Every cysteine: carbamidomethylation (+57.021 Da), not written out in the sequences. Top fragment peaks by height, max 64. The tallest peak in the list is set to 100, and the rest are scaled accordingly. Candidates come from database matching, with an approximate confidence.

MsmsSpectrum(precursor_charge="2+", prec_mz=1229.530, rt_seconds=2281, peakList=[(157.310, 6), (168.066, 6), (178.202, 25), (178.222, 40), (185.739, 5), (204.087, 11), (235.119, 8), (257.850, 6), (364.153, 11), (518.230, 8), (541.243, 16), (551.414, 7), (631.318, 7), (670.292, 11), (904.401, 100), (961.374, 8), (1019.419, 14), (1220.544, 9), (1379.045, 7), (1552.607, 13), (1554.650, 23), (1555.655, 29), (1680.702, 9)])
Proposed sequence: AYEATLEKCCAAADPHECYAK - high
PTMs: only the fixed ones
Molecular formula: C103H156N28O36S3
Calculated monoisotopic mass: 2457.0399 Da
Cleavages seen: 7 of 20
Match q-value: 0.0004
Order not fixed by the main ion series: A1-E3, A4-E7, C9-A13, P15-H16, C18-K21
Explained peaks:
235.119	internal-PH
364.153	b3+
518.230	b5-H2O+
541.243	y4+
631.318	b6-H2O+
670.292	y5+
904.401	y7+
1019.419	y8+
1220.544	precursor-H2O++
1552.607	y13+
1554.650	b14+
1555.655	b14+ isotope
1680.702	y14+

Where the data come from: Sample: Macaca mulatta. Recorded for this sample: material: depleted plasma; health: cortical injury of primary motor cortex; time: 14 days after injury (before second infusion). Digestion of the proteins employed trypsin. Instrument and fragmentation method: Orbitrap Fusion Lumos, HCD.